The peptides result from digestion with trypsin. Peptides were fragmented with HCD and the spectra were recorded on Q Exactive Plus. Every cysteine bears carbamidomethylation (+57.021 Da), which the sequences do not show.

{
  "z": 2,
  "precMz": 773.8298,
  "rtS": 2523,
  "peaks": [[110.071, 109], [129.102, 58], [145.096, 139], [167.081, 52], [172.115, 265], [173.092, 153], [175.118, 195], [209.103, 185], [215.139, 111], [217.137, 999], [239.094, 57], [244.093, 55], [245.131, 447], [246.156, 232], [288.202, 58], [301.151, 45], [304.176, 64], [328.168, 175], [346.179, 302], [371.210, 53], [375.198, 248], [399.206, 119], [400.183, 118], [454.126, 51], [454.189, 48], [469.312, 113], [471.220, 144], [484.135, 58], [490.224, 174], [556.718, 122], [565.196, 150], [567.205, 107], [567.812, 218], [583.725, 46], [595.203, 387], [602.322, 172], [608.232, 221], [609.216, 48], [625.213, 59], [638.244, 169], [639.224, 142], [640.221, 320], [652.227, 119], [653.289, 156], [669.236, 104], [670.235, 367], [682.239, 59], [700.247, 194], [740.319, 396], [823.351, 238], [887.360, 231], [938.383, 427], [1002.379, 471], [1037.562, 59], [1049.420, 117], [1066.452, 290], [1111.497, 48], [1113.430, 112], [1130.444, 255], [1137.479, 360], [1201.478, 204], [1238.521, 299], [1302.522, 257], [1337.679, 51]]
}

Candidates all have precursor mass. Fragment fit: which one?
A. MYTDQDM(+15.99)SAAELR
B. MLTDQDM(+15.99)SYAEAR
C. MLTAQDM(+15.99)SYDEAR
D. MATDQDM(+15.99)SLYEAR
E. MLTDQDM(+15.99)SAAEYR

C.

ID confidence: 0.99
Fragment ions:
* 175.118 = y(1)
* 246.156 = y(2)
* 375.198 = y(3)
* 490.224 = y(4)
* 653.289 = y(5)
* 740.319 = y(6)
* 887.360 = y(7)
* 1002.379 = y(8)
* 1130.444 = y(9)
* 1201.478 = y(10)
* 1302.522 = y(11)
* 245.131 = b(2)
* 346.179 = b(3)
* 938.383 = y(8)-CH4SO
* 556.718 = y(9)-H2O^2
* 1137.479 = y(10)-CH4SO
* 1238.521 = y(11)-CH4SO
* 328.168 = b(3)-H2O
* 399.206 = b(4)-H2O
* 217.137 = a(2)
* 145.096 = int(TA-CO)
* 173.092 = int(TA)
* 215.139 = int(LT)
* 244.093 = int(QD)
* 301.151 = int(TAQ)